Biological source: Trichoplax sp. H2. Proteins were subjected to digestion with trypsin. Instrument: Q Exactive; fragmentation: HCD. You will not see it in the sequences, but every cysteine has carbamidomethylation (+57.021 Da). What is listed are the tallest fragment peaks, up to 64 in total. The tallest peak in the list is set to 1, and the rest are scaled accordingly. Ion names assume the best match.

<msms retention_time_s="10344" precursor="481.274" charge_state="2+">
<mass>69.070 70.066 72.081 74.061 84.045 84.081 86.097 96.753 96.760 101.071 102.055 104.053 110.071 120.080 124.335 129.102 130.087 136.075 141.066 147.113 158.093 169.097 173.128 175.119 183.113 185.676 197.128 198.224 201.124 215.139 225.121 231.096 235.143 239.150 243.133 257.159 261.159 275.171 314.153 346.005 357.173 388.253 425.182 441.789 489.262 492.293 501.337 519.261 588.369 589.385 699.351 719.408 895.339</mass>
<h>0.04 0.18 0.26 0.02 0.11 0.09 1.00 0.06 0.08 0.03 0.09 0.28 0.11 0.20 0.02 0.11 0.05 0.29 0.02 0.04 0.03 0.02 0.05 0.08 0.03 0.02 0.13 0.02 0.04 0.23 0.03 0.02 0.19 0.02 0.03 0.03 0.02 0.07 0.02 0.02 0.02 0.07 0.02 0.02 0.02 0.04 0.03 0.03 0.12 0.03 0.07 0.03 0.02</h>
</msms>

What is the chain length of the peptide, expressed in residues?
The peptide is 8 residues long.

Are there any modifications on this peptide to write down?
No, there is none to report.

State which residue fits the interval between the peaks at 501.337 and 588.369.
Subtraction gives 87.032, which matches the residue mass of serine (S) (87.032).

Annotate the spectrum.
147.11 = y1 +K, 275.17 = y2 +Q, 388.25 = y3 +I, 501.34 = y4 +L, 588.37 = y5 +S, 719.41 = y6 +M, 243.13 = b2 +EL, 129.10 = y1-H2O, 130.09 = y1-NH3, 257.16 = y2-H2O, 225.12 = b2-H2O, 102.06 = a1, 215.14 = a2, 173.13 = internal SL-CO, 183.11 = internal SL-H2O, 201.12 = internal SL, 84.05 = E-H2O immonium, 84.08 = K-NH3 immonium, 86.10 = L/I immonium, 101.07 = Q immonium, 104.05 = M immonium

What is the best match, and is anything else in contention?
ELMSLIQK, probability 99%

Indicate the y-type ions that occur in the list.
y1, y2, y3, y4, y5 and y6.

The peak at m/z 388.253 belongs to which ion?
The ion at m/z 388.253 is y3, corresponding to the last 3 residues (IQK), charge 1+.

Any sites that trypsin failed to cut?
Missed sites: 0.